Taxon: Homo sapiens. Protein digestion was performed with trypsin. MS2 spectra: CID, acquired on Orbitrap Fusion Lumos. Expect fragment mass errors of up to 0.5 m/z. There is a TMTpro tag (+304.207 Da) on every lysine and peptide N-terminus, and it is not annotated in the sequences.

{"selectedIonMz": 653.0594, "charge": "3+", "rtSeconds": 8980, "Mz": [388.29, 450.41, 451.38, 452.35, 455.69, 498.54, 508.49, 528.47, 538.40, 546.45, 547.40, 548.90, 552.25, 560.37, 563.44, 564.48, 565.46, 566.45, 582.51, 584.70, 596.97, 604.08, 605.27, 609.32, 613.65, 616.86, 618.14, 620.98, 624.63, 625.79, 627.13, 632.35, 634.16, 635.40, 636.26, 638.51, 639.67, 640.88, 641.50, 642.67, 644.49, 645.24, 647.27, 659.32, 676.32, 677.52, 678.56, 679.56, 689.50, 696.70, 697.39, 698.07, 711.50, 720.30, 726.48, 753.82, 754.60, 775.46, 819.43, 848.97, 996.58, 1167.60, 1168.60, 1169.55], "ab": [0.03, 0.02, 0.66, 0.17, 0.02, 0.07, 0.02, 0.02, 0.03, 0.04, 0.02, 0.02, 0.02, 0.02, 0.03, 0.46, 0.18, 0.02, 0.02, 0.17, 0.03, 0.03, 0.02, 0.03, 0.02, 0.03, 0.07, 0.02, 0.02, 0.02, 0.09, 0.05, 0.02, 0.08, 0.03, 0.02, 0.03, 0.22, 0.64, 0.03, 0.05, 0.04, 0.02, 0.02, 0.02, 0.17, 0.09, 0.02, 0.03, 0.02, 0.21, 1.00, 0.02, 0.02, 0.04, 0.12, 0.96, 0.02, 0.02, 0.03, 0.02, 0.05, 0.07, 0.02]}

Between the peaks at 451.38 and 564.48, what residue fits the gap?
The peaks are 113.10 apart, matching leucine or isoleucine (L/I) with residue mass 113.08.

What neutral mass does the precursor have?
That works out to 1956.156 Da: (m/z − 1.00728) × 3.

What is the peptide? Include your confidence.
1. LWDYIDGILIK: 99%

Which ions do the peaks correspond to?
[(451.38, "y1+"), (452.35, "y1+ M+1"), (498.54, "b5++"), (538.40, "y7++"), (546.45, "y2-H2O+"), (564.48, "y2+"), (565.46, "y2+ M+1"), (584.70, "b7++"), (640.88, "b8++"), (677.52, "y3+ or y9++"), (697.39, "b9++"), (753.82, "b10++"), (1167.60, "b7+")]